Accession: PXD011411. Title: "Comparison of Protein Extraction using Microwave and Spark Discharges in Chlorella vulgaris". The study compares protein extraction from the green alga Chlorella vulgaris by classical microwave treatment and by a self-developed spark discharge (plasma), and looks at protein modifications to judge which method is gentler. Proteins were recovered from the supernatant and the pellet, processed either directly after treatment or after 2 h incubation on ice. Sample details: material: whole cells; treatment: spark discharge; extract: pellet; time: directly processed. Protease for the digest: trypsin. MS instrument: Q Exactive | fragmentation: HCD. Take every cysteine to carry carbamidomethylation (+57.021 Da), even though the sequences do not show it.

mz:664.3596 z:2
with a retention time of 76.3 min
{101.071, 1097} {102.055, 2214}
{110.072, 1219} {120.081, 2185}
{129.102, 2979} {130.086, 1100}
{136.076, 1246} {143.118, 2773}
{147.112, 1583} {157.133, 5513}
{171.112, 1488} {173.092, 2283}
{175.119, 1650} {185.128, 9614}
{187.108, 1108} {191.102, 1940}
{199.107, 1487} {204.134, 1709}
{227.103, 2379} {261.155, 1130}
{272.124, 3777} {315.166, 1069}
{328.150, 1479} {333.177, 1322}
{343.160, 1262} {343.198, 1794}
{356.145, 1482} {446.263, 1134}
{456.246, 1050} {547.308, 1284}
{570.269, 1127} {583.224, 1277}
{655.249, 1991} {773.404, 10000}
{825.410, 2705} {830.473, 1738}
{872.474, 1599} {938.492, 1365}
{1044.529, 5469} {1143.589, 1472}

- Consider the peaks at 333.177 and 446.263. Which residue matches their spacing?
  The residue mass of leucine or isoleucine (L/I) is 113.084, which matches the gap of 113.086.

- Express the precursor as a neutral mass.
  First m/z − 1.00728, then × 2: 1326.705 Da.

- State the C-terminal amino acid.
  Lysine, K.

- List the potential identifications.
  IAVGDVPETIEGK, almost certain

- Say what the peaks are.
  m/z 773.404: y7
m/z 185.128: b2
m/z 157.133: a2
m/z 1044.529: y10
m/z 272.124: internal VGD
m/z 129.102: y1-H2O
m/z 143.118: internal AV-CO
m/z 227.103: internal PE
m/z 102.055: immonium E
m/z 204.134: y2
m/z 872.474: y8
m/z 147.112: y1
m/z 171.112: internal AV
m/z 199.107: internal PE-CO
m/z 328.150: internal PET
m/z 1143.589: y11
m/z 333.177: y3
m/z 547.308: y5
m/z 343.160: internal AVGD
m/z 446.263: y4
m/z 187.108: y2-NH3
m/z 130.086: y1-NH3
m/z 315.166: y3-H2O
m/z 456.246: b5

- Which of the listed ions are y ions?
  y1, y2, y3, y4, y5, y7, y8, y10 and y11.

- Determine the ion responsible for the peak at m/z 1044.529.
  The identity of the m/z 1044.529 peak is y10: the last 10 residues (GDVPETIEGK), charge 1+.

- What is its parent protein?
  Uncharacterized protein (D9Q98_010421, A0A9D4YYZ8), residues 304 to 316.

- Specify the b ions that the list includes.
  b2 and b5.